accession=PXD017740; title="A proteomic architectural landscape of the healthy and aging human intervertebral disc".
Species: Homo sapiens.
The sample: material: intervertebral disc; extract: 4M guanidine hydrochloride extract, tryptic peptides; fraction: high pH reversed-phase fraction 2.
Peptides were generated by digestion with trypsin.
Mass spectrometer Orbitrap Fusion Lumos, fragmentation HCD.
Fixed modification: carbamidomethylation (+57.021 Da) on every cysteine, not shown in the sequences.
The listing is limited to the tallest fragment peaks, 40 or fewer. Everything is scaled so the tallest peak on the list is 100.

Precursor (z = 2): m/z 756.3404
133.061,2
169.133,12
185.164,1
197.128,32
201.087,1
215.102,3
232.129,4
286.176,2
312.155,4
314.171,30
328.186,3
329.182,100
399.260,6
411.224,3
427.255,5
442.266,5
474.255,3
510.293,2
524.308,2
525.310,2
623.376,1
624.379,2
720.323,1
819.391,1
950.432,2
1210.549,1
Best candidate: AETPYMVMN[+0.9840]PETK
Estimated probability: 80%
Close rivals: something unlisted [20%]
Peak assignments:
201.087,b(2)
474.255,y(4)
720.323,y(6)
819.391,y(7)
950.432,y(8)
1210.549,y(10)